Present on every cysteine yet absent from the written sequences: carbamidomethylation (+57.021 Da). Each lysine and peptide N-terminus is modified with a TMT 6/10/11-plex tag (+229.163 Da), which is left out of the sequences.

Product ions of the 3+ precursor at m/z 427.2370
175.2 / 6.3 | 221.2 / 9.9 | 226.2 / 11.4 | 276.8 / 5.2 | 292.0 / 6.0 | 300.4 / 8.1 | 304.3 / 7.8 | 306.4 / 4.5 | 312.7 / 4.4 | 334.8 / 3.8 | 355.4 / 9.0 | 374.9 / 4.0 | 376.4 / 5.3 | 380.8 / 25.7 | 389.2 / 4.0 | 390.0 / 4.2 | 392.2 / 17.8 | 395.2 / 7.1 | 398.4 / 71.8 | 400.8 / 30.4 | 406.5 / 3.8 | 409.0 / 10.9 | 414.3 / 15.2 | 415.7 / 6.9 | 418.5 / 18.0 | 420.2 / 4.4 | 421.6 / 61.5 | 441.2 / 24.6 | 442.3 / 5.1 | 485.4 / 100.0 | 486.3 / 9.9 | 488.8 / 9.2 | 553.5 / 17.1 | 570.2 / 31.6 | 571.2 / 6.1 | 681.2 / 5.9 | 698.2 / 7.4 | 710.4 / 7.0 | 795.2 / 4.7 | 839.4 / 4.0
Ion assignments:
ion	m/z
y1	175.2
y3(2+)	221.2
y2	304.3
y6(2+)	398.4
b2	414.3
b6(2+)	420.2
p-H2O(3+)	421.6
y3	441.2
y3+i	442.3
b3	485.4
b3+i	486.3
b7(2+)	488.8
b8(2+)	553.5
y4	570.2
y4+i	571.2
y5	698.2
b5	710.4
y6	795.2
b6	839.4
Putative IDs: {"ALAPQEHER": 0.99}
Modified residues: only the fixed ones
Error: +0.6 ppm
Intensity explained: 67%
Bond coverage: 7 of 8
Protein: 28S rRNA (cytosine-C(5))-methyltransferase (Nop2, Q922K7)
Species: Mus musculus
Precursor neutral mass: 1278.689 Da
Stretches of unproven order: A1-L2

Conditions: Derived from Mus musculus. Digestion enzyme: trypsin. How were the ions fragmented? By CID. Expect fragment mass errors of up to 0.5 m/z.